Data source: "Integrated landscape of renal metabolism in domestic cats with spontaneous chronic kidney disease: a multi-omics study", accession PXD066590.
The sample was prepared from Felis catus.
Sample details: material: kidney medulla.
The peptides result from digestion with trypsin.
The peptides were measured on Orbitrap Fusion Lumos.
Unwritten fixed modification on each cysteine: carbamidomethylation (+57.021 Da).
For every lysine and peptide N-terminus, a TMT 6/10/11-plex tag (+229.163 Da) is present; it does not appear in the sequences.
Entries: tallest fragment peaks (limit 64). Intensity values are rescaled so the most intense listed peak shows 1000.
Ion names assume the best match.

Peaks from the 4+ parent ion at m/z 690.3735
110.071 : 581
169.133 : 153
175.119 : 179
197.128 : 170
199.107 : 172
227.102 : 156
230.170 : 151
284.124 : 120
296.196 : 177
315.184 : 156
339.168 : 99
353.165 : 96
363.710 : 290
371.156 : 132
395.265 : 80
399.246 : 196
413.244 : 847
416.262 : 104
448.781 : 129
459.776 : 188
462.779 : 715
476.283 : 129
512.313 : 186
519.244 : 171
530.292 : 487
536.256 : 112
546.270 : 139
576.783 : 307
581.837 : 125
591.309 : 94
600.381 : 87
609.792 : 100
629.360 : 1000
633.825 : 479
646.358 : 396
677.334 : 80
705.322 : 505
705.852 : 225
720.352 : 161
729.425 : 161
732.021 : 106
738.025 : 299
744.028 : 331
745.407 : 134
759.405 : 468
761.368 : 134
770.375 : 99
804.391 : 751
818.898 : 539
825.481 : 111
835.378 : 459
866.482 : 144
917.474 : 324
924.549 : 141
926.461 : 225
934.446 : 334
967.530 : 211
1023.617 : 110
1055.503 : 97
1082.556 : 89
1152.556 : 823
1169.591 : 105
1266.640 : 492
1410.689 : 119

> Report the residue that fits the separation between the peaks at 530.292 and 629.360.
They sit 99.068 apart, and that matches valine (V) (residue mass 99.068).

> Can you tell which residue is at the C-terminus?
Arginine [R].

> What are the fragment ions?
175.12  y1
600.38  y5
729.43  y6
866.48  y7
967.53  y8
1082.56  y9
1169.59  y10
1266.64  y11
633.83  y11(2+)
677.33  y12(2+)
1410.69  y13
705.85  y13(2+)
770.38  y14(2+)
818.90  y15(2+)
546.27  y15(3+)
530.29  b2
629.36  b3
315.18  b3(2+)
363.71  b4(2+)
825.48  b5
413.24  b5(2+)
924.55  b6
462.78  b6(2+)
1023.62  b7
512.31  b7(2+)
1152.56  y10-17
576.78  y10-17(2+)
761.37  y14-18(2+)
169.13  int VP-28
197.13  int VP
199.11  int PE-28
227.10  int PE
284.12  int PEG
296.20  int VPV
371.16  int PEGS
395.27  int VPVV
110.07  imm. H
230.17  whole tag

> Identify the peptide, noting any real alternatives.
YHVPVVVVPEGSPSDTHEQAILR, 0.99

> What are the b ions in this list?
b2, b3, b4, b5, b6 and b7.

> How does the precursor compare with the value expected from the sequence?
That is an error of -0.1 ppm, since the calculated m/z is 690.3736.

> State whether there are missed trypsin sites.
Missed cleavages: none.

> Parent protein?
Dolichyl-diphosphooligosaccharide--protein glycosyltransferase subunit 2 (RPN2, A0ABI8AH34), residues 309 to 331.